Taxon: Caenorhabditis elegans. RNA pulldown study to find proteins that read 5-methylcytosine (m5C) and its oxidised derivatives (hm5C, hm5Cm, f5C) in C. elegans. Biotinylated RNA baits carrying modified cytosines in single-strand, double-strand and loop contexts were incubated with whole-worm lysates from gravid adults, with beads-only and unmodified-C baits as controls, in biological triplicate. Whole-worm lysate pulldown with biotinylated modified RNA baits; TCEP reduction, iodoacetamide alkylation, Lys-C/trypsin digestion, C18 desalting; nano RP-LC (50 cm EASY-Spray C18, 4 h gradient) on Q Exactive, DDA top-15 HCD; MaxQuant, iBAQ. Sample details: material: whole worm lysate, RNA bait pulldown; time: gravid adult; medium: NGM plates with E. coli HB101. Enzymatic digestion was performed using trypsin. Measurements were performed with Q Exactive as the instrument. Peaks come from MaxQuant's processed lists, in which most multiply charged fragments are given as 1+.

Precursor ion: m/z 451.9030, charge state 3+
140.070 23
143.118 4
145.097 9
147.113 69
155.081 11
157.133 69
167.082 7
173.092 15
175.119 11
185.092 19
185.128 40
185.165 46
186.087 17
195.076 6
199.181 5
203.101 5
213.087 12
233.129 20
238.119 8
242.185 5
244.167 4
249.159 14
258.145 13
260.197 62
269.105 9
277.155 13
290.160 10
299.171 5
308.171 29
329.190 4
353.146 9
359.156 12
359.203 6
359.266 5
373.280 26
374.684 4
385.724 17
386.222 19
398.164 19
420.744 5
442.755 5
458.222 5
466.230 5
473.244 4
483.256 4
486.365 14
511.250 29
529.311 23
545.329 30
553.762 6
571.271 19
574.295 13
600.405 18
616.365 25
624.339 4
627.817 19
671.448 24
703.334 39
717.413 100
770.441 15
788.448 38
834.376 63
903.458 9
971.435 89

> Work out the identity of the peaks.
175.119 y1 +R
329.190 y3 +PG
386.222 y4 +G
473.244 y5 +S
574.295 y6 +T
703.334 y7 +E
834.376 y8 +M
971.435 y9 +H
571.271 y11(2+) +GI
627.817 y12(2+) +L
185.165 a2
242.185 a3
308.171 int(GIH)

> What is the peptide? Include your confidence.
VLGIHMETSGPGR (confidence 99%)

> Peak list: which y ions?
y1, y3, y4, y5, y6, y7, y8, y9, y11 and y12.

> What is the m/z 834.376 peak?
Identity of m/z 834.376: y8 - the last 8 residues (METSGPGR), charge 1+.